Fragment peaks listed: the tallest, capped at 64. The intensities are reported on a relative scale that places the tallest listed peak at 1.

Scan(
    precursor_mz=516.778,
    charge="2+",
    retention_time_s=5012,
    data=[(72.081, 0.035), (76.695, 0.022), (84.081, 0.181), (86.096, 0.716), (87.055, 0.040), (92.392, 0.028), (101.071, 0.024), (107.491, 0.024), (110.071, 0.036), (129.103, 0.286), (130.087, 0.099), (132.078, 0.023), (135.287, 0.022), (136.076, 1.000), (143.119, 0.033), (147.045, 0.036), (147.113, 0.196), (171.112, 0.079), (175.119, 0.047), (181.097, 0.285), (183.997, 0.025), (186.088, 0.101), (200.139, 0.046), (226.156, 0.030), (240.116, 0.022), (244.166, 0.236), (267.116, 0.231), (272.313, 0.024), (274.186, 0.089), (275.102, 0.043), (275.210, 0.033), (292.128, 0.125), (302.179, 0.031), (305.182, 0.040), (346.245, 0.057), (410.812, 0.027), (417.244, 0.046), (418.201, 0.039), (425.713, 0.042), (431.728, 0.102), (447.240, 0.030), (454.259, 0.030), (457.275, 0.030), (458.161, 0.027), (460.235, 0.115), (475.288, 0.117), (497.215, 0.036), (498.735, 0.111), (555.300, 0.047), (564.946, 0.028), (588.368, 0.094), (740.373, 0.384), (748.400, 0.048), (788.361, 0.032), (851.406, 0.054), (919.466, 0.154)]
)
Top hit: LGNC[Carbamidomethyl]LEAKK
Conf.: almost certain
Modified residues: carbamidomethylation on C4
Formula: C43H77N13O14S
Matched intensity: 40%
Bonds covered: 8 of 8
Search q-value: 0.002
Neutral mass: 1031.541 Da
Peak identities: y1 at 147.113, y2 at 275.210, y3 at 346.245, y4 at 475.288, y5 at 588.368, y6 at 748.400, y7(2+) at 431.728, y8 at 919.466, y8(2+) at 460.235, b2 at 171.112, y1-18 at 129.103, y1-17 at 130.087, y4-18 at 457.275, a2 at 143.119, K-17 immonium at 84.081, L/I immonium at 86.096, N immonium at 87.055

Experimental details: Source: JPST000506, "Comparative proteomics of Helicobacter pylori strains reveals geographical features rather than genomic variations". Sample details: organism: Helicobacter pylori. The peptides come from proteins digested with trypsin.